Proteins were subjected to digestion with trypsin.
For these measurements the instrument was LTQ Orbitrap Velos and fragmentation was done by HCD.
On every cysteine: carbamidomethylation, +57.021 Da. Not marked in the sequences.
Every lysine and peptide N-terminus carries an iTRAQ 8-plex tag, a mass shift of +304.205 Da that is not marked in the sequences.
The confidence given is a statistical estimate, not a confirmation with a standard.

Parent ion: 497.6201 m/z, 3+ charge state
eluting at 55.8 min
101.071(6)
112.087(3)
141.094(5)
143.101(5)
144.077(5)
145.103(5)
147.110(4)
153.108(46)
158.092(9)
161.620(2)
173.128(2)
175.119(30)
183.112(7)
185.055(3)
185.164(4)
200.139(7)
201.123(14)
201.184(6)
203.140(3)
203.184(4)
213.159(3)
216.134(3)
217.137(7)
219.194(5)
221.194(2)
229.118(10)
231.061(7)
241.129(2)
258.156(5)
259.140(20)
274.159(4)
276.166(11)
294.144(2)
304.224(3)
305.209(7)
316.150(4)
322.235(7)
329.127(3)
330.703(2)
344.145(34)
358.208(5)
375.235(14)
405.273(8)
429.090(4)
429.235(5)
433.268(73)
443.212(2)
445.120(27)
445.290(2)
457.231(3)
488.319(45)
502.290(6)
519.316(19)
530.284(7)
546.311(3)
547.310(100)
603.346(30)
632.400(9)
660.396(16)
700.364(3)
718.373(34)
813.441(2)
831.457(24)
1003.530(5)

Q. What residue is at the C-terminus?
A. That is arginine (R).

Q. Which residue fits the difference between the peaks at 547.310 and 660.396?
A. The gap amounts to 113.086; the matching residue is leucine or isoleucine (L/I) at residue mass 113.084.

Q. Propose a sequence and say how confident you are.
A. QNLLDDLVTR (99%)

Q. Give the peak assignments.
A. Imm-Q 101.071, Imm-R-NH3 112.087, y1-NH3 158.092, internal-VT-CO 173.128, y1 175.119, internal-VT-H2O 183.112, internal-LV-CO 185.164, internal-VT 201.123, internal-LV 213.159, internal-LD 229.118, internal-DD 231.061, y2-H2O 258.156, y2-NH3 259.140, y2 276.166, cleaved tag 305.209, internal-LDD 344.145, y3-NH3 358.208, y3 375.235, a1 405.273, internal-DLVT 429.235, b1 433.268, internal-DDLV 443.212, internal-LLDD 457.231, y4 488.319, a2 519.316, b2-NH3 530.284, b2 547.310, y5 603.346, a3 632.400, b3 660.396, y6-H2O 700.364, y6 718.373, y7-H2O 813.441, y7 831.457, b6 1003.530

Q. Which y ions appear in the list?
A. y1, y2, y3, y4, y5, y6 and y7.